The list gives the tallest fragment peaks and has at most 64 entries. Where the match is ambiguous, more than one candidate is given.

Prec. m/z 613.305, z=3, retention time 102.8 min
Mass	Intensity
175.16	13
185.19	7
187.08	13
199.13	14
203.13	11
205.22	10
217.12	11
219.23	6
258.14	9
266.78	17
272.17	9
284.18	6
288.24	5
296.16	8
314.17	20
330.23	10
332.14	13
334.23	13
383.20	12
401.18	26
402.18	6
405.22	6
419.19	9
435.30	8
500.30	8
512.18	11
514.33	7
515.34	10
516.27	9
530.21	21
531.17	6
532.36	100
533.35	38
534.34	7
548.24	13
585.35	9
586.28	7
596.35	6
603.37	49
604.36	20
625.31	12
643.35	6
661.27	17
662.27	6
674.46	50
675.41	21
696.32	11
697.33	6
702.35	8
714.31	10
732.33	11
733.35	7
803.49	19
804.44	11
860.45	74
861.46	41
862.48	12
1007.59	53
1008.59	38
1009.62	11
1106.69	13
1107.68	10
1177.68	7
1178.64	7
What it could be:
* (+42.01)-SSDSELAVFGEAAPFLR (confidence 0.99)
Molecular formula: C82H124N20O28 | Monoisotopic mass: 1836.8894 Da | Cleavages seen: 15 of 16 | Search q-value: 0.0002 | Protein match: Myosin-2 (MYH2, Q9UKX2) | Location: 2-18 | Neutral mass: 1836.893 Da
Fragment matches:
y4 532.36
y8 860.45
y9 1007.59
y6 674.46
y5 603.37
y8 13C 861.46
y4 13C 533.35
y9 13C 1008.59
b4-H2O 401.18
b5-H2O 530.21
y6 13C 675.41
y5 13C 604.36
b3-H2O 314.17
y7 803.49
b6 661.27
y4++ 266.78
b2-H2O 199.13
b5 548.24
y1 175.16
y10 1106.69
b3 332.14
b7 732.33
b2 217.12
y7 13C 804.44
b7-H2O 714.31
y4-NH3 515.34
y10 13C 1107.68
y5-H2O 585.35
b4 419.19
y3 435.30
b14++ 702.35
y11 1177.68
b7 13C 733.35
y4-H2O 514.33
b6 13C 662.27
b4-H2O 13C 402.18
b6-H2O 643.35
b5-H2O 13C 531.17
y2 288.24

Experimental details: Sample from Homo sapiens. Sample details: material: skeletal muscle biopsy; clinical group: healthy (no neuromuscular disorder); extract: whole tissue protein lysate, tryptic digest. Proteolysis: trypsin. Fragmentation was carried out by HCD, with Orbitrap Fusion Lumos as the instrument. Expect fragment mass errors of up to 0.5 m/z.